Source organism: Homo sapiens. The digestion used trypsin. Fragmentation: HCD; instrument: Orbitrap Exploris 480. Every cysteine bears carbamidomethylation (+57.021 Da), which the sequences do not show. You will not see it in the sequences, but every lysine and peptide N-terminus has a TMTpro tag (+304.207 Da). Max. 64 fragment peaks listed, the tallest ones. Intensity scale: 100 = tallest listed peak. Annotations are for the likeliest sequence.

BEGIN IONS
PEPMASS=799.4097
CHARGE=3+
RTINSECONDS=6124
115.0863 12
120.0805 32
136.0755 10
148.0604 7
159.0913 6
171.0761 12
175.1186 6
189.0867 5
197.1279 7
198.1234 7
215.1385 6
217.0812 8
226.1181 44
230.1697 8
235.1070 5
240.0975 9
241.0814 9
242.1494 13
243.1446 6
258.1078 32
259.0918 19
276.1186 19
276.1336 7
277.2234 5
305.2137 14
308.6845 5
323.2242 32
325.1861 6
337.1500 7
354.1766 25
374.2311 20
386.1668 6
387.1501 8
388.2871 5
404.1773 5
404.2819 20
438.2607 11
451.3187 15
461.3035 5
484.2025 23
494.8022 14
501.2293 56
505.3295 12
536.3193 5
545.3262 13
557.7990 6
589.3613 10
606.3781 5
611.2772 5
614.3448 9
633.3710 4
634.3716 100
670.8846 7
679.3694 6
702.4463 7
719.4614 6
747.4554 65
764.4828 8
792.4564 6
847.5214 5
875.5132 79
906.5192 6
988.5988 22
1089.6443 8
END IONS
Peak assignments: {"F immonium": 120.0805, "y1": 148.0604, "internal TS-H2O": 171.0761, "internal TS": 189.0867, "internal LT-H2O": 197.1279, "internal QP-CO": 198.1234, "internal LT": 215.1385, "internal SE": 217.0812, "internal QP": 226.1181, "internal LQ": 242.1494, "y2-H2O": 258.1078, "y2-NH3": 259.0918, "y2": 276.1186, "internal FQ": 276.1336, "whole tag": 305.2137, "internal QPQ": 354.1766, "y3-H2O": 386.1668, "y3-NH3": 387.1501, "y3": 404.1773, "b1": 404.2819, "y4-NH3": 484.2025, "y4": 501.2293, "b2": 505.3295, "a3": 606.3781, "y5-H2O": 611.2772, "b3": 634.3716, "a4": 719.4614, "b4": 747.4554, "a5": 847.5214, "b5": 875.5132, "b6": 988.5988, "b7": 1089.6443}
Putative peptide: VTELQLTSSELDFQPQQE (secure)
Mass error: -0.3 ppm | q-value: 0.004 | Measured neutral mass: 2395.207 Da | Cleavage: one end was not made by the enzyme | Residues the ladder does not order: S8-Q14